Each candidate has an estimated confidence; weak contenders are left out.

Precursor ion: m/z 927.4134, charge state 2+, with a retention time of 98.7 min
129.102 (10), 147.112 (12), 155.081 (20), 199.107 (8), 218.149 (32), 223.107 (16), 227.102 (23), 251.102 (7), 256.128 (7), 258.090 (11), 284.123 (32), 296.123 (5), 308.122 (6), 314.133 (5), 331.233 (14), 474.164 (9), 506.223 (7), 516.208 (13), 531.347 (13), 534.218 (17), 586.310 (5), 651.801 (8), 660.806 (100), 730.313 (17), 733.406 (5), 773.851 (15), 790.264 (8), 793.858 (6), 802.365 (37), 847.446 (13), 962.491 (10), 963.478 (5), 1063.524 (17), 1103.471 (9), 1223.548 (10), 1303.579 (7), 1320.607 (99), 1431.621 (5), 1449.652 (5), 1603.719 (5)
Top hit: SYGPEPC(+57.02)TDNSDSLIAK (secure, 99%)
Modified residues: carbamidomethylation on C7; Elemental formula: C77H120N20O31S; Calculated monoisotopic mass: 1852.8149 Da; Matched intensity: 88%; Cleavages seen: 12 of 16; Protein match: A-kinase anchor protein 8 (AKAP8, O43823); Residues: 79-95; Order not fixed by the main ion series: S1-Y2, T8-D9, S11-D12, S13-L14
Matched peaks: 129.10 = y1-H2O, 147.11 = y1, 155.08 = int. GP, 199.11 = int. PE-CO, 218.15 = y2, 223.11 = a2, 227.10 = int. PE, 251.10 = b2, 258.09 = int. PC(+57.02), 284.12 = int. GPE, 308.12 = b3, 331.23 = y3, 474.16 = int. PC(+57.02)TD, 506.22 = a5, 516.21 = b5-H2O, 531.35 = y5, 534.22 = b5, 651.80 = y12-H2O++, 660.81 = y12++, 733.41 = y7, 773.85 = y14++, 793.86 = y15-NH3++, 802.37 = y15++, 847.45 = y8, 1063.52 = y10, 1223.55 = y11, 1303.58 = y12-NH3, 1320.61 = y12, 1449.65 = y13, 1603.72 = y15

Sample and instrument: Sample from Homo sapiens. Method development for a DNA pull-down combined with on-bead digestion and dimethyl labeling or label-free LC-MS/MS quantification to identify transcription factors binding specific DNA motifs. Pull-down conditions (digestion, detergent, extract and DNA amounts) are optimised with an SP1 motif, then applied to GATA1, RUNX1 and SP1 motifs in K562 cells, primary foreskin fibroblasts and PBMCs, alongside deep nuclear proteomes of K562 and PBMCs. Experimental condition: strain: K562; treatment: none (nuclear proteome); extract: nuclear extract, FASP digest; method: label-free, SAX fractionation; fraction: SAX pH 8. Ion dissociation was performed by HCD.